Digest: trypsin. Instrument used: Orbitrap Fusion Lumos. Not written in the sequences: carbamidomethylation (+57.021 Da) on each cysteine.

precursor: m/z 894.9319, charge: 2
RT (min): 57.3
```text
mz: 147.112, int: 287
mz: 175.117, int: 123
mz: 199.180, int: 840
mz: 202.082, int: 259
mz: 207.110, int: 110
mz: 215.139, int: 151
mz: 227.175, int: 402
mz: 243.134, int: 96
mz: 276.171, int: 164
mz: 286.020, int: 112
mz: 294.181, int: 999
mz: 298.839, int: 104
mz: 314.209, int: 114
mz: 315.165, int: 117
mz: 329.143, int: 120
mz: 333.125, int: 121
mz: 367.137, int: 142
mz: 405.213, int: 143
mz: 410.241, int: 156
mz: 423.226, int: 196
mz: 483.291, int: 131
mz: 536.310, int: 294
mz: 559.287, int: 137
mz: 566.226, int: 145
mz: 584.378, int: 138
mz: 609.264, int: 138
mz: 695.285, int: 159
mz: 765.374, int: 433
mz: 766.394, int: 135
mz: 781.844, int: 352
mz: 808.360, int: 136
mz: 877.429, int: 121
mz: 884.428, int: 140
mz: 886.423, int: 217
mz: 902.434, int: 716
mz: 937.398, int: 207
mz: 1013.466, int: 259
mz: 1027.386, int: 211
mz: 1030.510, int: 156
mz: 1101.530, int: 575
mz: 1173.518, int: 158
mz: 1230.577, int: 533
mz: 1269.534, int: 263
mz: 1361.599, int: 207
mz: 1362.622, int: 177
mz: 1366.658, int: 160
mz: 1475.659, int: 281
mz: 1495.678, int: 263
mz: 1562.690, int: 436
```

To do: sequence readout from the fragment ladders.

The 2+ precursor at m/z 894.9319 corresponds to a neutral mass of 1787.849 Da.

y series read C-terminus first; origin at water plus a proton (19.018):
y1 147.112: +128.094 = K
y2 294.181: +147.069 = F
y3 423.226: +129.045 = E
y4 536.310: +113.084 = L/I
y6 765.374: +229.064 = tentatively D + N, order unknown
y7 902.434: +137.060 = H
y8 1030.510: +128.076 = Q
y9 1101.530: +71.020 = A
y10 1230.577: +129.047 = E
y11 1361.599: +131.022 = M
y12 1475.659: +114.060 = N
y13 1562.690: +87.031 = S
Gap between the last y ion and the whole peptide (MH+): 226.17 = a gap consistent with L/I + L/I

The b series goes from the N-terminus, and its starting value is a proton (1.007):
b2 227.175: +226.168 = a gap consistent with L/I + L/I
b3 314.209: +87.034 = S
b5 559.287: +245.078 = tentatively M + N, order unknown
b(n) 1495.678: +936.391 = a gap, not read here
Step from the final b ion to the whole peptide (MH+ - H2O): 275.17 = tentatively F + K, order unknown

So far the sequence reads <226.168>SNMEAQH<229.064>LEFK, with masses in place of the unread parts. Read L as L or I.

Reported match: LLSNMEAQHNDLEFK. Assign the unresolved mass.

The gap of 226.168 is LL, calculated 226.168.
The gap of 229.064 is ND, calculated 229.070.
Total: 1787.851 Da calculated, 1787.849 Da from the precursor.

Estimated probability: 99%
Ions assigned:
y1	147.112
a2	199.180
internal-SN	202.082
internal-LE-CO	215.139
b2	227.175
internal-LE	243.134
y2-H2O	276.171
y2	294.181
b3	314.209
internal-LSN	315.165
internal-EAQ	329.143
internal-SNM	333.125
internal-HND	367.137
y3-H2O	405.213
b4-H2O	410.241
y3	423.226
y4	536.310
b5	559.287
y6	765.374
y13++	781.844
y7-H2O	884.428
parent-NH3++	886.423
y7	902.434
y8-NH3	1013.466
y8	1030.510
y9	1101.530
y10	1230.577
y11	1361.599
b12	1366.658
y12	1475.659
b13	1495.678
y13	1562.690